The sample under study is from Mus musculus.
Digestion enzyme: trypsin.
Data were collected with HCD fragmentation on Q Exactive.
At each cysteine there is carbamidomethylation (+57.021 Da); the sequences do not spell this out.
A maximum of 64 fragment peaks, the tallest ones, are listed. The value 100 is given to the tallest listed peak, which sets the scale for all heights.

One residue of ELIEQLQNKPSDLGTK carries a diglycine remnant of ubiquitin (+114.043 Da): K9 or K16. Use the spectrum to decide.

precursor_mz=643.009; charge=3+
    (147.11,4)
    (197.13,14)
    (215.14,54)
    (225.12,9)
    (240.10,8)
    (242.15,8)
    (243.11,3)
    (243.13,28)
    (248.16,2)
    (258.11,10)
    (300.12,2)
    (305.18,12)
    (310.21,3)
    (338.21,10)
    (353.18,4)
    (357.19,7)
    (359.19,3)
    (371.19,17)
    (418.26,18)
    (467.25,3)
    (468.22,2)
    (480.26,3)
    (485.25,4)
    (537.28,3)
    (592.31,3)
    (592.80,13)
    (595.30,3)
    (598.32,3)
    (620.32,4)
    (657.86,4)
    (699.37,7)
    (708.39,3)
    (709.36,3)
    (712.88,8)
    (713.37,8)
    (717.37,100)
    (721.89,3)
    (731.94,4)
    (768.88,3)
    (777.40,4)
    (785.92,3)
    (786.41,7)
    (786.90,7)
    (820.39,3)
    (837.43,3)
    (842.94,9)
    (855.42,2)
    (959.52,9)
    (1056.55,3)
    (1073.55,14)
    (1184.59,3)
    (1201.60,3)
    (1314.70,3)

It is on K9, making the peptide ELIEQLQNK[GG]PSDLGTK. K9 fits y3+ at 305.18, y4+ at 418.26 and y7+ at 717.37; the alternative, K16, fails to.

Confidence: firm
Identified fragments:
* 717.37 = y7+
* 215.14 = a2+
* 243.13 = b2+
* 418.26 = y4+
* 371.19 = IEQ internal
* 1073.55 = y9+
* 592.80 = y10-NH3++
* 305.18 = y3+
* 258.11 = EQ internal
* 338.21 = b3-H2O+
* 842.94 = y14++
* 225.12 = b2-H2O+
* 959.52 = y8+
* 242.15 = QL internal
* 713.37 = y12-NH3++
* 712.88 = y12-H2O++
* 240.10 = EQ-H2O internal
* 357.19 = NK[GG] internal
* 699.37 = y7-H2O+
* 786.41 = y13++
* 353.18 = IEQ-H2O internal
* 777.40 = y13-H2O++
* 657.86 = y11++
* 620.32 = y6+
* 147.11 = y1+
* 837.43 = b7-NH3+
* 467.25 = b4-H2O+
* 721.89 = y12++
* 708.39 = b6-H2O+
* 359.19 = y7++
* 598.32 = LQNK[GG] internal
* 537.28 = y9++
* 1314.70 = y11+
* 595.30 = b5-H2O+
* 1184.59 = y10-NH3+
* 243.11 = QN internal
* 592.31 = y10-H2O++
* 1201.60 = y10+
* 480.26 = y8++
* 300.12 = PSD internal
* 248.16 = y2+